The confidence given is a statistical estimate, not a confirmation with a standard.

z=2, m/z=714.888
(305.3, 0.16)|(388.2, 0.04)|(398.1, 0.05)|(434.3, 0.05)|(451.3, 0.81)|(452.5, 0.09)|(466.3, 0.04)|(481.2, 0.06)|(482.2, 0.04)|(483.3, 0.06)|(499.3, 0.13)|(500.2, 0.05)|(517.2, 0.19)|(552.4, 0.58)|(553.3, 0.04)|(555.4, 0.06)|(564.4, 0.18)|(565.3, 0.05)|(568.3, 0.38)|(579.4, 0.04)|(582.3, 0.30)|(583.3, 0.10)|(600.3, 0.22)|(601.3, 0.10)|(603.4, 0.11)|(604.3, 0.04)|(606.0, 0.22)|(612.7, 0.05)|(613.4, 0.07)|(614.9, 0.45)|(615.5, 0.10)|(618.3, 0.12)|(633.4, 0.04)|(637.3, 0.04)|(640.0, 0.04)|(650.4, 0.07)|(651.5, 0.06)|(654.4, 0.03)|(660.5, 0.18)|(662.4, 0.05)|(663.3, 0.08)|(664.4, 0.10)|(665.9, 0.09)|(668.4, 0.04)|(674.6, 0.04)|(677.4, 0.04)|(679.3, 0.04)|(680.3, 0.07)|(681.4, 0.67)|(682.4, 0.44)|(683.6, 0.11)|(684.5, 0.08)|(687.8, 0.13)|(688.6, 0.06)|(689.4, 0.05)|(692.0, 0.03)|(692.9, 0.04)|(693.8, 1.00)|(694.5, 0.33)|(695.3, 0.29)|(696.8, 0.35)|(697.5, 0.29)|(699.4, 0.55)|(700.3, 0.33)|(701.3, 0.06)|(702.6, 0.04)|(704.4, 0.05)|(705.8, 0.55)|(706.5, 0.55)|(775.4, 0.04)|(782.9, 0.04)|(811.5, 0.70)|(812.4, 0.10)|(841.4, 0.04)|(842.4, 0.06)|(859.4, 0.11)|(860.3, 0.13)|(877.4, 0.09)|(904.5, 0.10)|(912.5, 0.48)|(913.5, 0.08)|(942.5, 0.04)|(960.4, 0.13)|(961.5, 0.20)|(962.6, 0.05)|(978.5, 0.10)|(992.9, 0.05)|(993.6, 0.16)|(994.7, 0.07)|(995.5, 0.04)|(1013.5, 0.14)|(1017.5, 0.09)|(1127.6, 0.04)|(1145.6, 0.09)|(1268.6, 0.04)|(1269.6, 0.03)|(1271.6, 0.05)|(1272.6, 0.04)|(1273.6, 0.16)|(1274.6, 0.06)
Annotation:
  451.3 y1
  552.4 y2
  811.5 y4
  912.5 y5
  1013.5 y6
  1127.6 y7
  564.4 y7++
  614.9 y8++
  517.2 b5
  618.3 b6
  877.4 b8
  978.5 b9
  434.3 y1-NH3
  606.0 y8-H2O++
  499.3 b5-H2O
  600.3 b6-H2O
  699.4 b7-H2O
  859.4 b8-H2O
  860.3 b8-NH3
  960.4 b9-H2O
  961.5 b9-NH3
  388.2 a4
  705.8 precursor-H2O++
  452.5 y1 isotope
  553.3 y2 isotope
  700.3 b7-H2O isotope
  812.4 y4 isotope
  913.5 y5 isotope
  962.6 b9-NH3 isotope
Ranked matches:
* SITNTTVC[Carbamidomethyl]TK[TMTpro] (99%)
Formula: C53[13C]7H106N14[15N]2O21S | Organism: Homo sapiens | Order not shown by the fragments: S1-I2, V7-C8

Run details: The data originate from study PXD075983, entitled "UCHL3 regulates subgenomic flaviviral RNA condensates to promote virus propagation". Sample origin: Homo sapiens. Biotin-labelled proteins captured on streptavidin magnetic beads, eluted by boiling, digested, TMT labelled, peptides fractionated; LC-MS/MS on Q Exactive Orbitrap. Sample details: strain: HEK293; material: streptavidin pulldown of cell lysate; extract: biotinylated proteins (BASU proximity labelling, streptavidin enrichment); mixed conditions: ZIKV sfRNA-BoxB or control RNA motif, Zika virus or mock infection. The peptides result from digestion with trypsin. How were the spectra acquired? On Q Exactive HF, using CID. Fragment masses are of low resolution, good to about 0.5 m/z.